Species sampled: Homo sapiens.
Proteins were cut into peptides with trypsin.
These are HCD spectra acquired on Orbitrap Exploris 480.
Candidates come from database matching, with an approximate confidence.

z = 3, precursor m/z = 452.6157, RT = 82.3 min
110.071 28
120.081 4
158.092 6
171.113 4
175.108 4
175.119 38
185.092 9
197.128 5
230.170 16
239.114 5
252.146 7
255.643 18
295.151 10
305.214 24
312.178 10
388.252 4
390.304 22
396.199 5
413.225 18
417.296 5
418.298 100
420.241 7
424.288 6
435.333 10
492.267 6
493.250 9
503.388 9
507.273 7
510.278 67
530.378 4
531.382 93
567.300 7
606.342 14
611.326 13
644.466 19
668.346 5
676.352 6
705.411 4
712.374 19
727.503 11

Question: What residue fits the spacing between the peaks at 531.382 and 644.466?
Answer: A difference of 113.084 is observed; it matches leucine or isoleucine (L/I), residue mass 113.084.

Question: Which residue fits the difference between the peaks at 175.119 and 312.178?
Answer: The separation is 137.059, consistent with histidine (H) at residue mass 137.059.

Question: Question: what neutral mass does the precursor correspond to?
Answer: The neutral mass is 1354.825 Da, from (m/z − 1.00728) × 3.

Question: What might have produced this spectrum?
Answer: (+304.21)-LLLTTPTHR
Confidence: secure

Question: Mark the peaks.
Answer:
ion	m/z
b1	418.298
b2	531.382
y4	510.278
y1	175.119
immonium H	110.071
tag ion	305.214
a1	390.304
b3	644.466
y6	712.374
y3	413.225
y4^2	255.643
y5	611.326
b4-H2O	727.503
y2	312.178
y2-NH3	295.151
y4-NH3	493.250
a2	503.388
y1-NH3	158.092
y4-H2O	492.267
y3-NH3	396.199
internal-TH	239.114

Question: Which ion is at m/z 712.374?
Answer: Ion y6 is the peak at m/z 712.374: the last 6 residues (TTPTHR), charge 1+.

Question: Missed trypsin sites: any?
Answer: None.

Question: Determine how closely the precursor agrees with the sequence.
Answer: Theory gives m/z 452.6159; the error is then -0.3 ppm.